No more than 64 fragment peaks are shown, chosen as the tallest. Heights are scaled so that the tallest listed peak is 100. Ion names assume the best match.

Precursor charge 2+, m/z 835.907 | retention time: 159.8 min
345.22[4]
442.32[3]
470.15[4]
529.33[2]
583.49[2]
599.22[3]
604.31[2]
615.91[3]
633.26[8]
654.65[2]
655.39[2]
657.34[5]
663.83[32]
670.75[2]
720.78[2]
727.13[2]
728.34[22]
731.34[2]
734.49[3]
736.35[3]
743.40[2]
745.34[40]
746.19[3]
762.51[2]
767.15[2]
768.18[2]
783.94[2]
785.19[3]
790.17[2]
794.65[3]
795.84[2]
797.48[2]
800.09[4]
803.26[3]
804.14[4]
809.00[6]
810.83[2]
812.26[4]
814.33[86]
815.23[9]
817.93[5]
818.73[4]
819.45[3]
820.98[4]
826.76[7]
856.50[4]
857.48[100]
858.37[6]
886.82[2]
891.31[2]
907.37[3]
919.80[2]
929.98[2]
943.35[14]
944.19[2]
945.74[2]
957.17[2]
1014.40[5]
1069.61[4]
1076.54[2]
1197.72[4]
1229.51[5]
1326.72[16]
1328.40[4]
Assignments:
ion	m/z
y2 +YY	345.22
y6	814.33
y7 +E	943.35
y8 +A	1014.40
y11 +SGA	1229.51
b2 +(tmt)-IV	442.32
b3 +S	529.33
b5 +GA	657.34
b6 +A	728.34
b7 +E	857.48
b9 +PD	1069.61
b10 +Q	1197.72
b11 +E	1326.72
y6 isotope	815.23
b7 isotope	858.37
y7 isotope	944.19
Hits:
1. (tmt)-IVSGAAEPDQEYY (confidence 0.99)
Theoretical neutral mass: 1669.8038 Da; Bonds covered: 8 of 12; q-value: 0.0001; From protein: Complement factor H (Cfh, Q91YB6); Location: 157-169; Protein's organism: Rattus norvegicus; Observed mass: 1669.799 Da; Order not shown by the fragments: I1-V2, G4-A5, P8-D9

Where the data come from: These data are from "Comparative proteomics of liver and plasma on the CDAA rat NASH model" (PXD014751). The biological source of the sample is Rattus norvegicus. Conditions of this sample: strain: Han Wistar (RjHan:WI); time: 12 weeks on diet; diet: CDAA and CSAA animals mixed in one TMT plex. Protease for the digest: trypsin. Recorded with CID fragmentation (instrument: Orbitrap Fusion Lumos). The fragment scans are low resolution (about ±0.5 m/z).